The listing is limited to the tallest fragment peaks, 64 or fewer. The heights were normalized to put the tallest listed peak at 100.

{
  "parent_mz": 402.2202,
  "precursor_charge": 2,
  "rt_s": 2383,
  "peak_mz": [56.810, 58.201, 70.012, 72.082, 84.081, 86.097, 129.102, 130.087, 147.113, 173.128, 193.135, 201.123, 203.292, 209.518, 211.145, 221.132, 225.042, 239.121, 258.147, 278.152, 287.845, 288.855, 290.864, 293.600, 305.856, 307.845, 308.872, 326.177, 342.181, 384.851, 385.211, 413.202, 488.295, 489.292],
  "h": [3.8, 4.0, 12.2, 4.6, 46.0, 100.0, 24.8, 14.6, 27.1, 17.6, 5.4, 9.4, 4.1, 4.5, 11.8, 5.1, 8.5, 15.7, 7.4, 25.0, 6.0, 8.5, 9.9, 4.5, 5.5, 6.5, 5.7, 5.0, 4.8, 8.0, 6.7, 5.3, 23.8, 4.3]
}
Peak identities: 84.081 = imm(K-NH3), 86.097 = imm(L/I), 129.102 = y1-H2O, 130.087 = y1-NH3, 147.113 = y1, 173.128 = a2, 201.123 = b2, 211.145 = internal-PI, 278.152 = y2, 385.211 = a4, 413.202 = b4, 488.295 = y4
Match: LSDPIMK
Confidence in the match: confident
Mods: none | Chemical formula: C35H62N8O11S | Monoisotopic mass: 802.4259 Da | Precursor error: -0.0 ppm | Intensity explained: 68% | Bond coverage: 5 of 6 | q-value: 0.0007 | Protein match: Sugar ABC transporter, sugar-binding protein (rafE, A0A0H2URJ7) | Taxon: Streptococcus pneumoniae | Measured neutral mass: 802.426 Da

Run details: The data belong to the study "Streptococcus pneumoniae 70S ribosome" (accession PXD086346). Source species: Streptococcus pneumoniae TIGR4. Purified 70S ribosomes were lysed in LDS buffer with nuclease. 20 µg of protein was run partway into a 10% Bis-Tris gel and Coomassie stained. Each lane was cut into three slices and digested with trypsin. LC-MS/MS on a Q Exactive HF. Recorded for this sample: strain: TIGR4; material: purified 70S ribosome; genotype: wild type; extract: in-gel trypsin digest, three gel slices. Cleavage enzyme: trypsin. Instrument of acquisition: Q Exactive HF.